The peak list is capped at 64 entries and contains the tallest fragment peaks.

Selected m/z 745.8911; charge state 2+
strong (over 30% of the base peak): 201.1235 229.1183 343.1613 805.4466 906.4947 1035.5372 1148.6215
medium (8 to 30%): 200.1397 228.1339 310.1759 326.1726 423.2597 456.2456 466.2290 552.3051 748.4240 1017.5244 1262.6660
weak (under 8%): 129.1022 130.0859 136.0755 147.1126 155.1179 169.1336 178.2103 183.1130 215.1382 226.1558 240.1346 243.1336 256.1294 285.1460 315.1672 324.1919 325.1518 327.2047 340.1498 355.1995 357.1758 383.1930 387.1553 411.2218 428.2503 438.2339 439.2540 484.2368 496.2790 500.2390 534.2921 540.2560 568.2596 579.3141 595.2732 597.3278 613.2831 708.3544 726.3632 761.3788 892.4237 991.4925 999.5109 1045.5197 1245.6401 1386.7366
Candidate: DLNIETGPVEIYK
Probability correct: 99%
Formula: C67H107N15O23
Calculated monoisotopic mass: 1489.7664 Da
Error: +0.8 ppm
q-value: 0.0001
From protein: Ras GTPase-activating-like protein IQGAP1 (LOC113496366, A0A7E5VSN3)
Location: 1076-1088
Precursor neutral mass: 1489.768 Da
Annotation: 147.11 (y1), 310.18 (y2), 423.26 (y3), 552.31 (y4), 748.42 (y6), 805.45 (y7), 906.49 (y8), 1035.54 (y9), 1148.62 (y10), 1262.67 (y11), 229.12 (b2), 343.16 (b3), 456.25 (b4), 129.10 (y1-18), 130.09 (y1-17), 534.29 (y4-18), 1017.52 (y9-18), 1245.64 (y11-17), 325.15 (b3-18), 438.23 (b4-18), 568.26 (b5-17), 201.12 (a2), 315.17 (a3), 428.25 (a4), 200.14 (int(LN-28)), 215.14 (int(IE-28)), 228.13 (int(LN)), 243.13 (int(IE)), 256.13 (int(TGP)), 326.17 (int(PVE)), 355.20 (int(TGPV)), 357.18 (int(NIE)), 383.19 (int(GPVE)), 439.25 (int(PVEI)), 136.08 (imm(Y))

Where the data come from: Species in the dataset: Spodoptera frugiperda and Trichoplusia ni. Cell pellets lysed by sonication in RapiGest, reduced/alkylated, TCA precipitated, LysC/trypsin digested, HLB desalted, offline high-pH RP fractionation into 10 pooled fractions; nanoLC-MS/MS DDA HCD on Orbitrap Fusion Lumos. Protein cleavage by trypsin. Fragment peaks have been charge-reduced to 1+ wherever their charge could be determined.